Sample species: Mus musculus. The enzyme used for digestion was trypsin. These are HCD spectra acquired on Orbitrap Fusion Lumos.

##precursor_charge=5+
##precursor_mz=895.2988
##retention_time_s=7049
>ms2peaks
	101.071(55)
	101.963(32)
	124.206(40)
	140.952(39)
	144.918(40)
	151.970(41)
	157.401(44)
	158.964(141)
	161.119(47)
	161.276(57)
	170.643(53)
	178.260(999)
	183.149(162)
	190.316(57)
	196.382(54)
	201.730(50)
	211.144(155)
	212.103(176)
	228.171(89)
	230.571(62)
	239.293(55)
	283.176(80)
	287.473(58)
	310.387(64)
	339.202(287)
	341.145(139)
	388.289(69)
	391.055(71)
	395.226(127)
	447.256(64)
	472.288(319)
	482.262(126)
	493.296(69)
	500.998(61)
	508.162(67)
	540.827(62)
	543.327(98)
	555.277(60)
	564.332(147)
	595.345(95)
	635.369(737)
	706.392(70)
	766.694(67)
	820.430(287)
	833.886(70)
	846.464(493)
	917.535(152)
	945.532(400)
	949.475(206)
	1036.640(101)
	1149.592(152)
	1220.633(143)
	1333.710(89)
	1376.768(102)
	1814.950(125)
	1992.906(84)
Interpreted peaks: 472.288 y4, 543.327 y5, 706.392 y6, 820.430 y7, 949.475 y8, 1149.592 y10, 1220.633 y11, 1333.710 y12, 493.296 b2, 564.332 b3, 635.369 b4, 846.464 b7, 945.532 b8, 917.535 a8, 183.149 internal-PL-CO, 211.144 internal-PL, 212.103 internal-PN, 339.202 internal-PLQ, 341.145 internal-PQD, 101.071 Q immonium
Plausible peptides:
- (+304.21)-TSAAPGGVPLQPQDLEFTK(+304.21)LPNGLVIASLENYAPLSR - highly likely
Elemental formula: C190[13C]14H329N47[15N]4O60 | Monoisotopic mass: 4471.4612 Da | Mass error: -0.8 ppm | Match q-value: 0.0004 | Protein match: Cytochrome b-c1 complex subunit 2, mitochondrial (Uqcrc2, Q9DB77) | Protein positions: 24-60 | Protein's organism: Mus musculus | Neutral mass: 4471.458 Da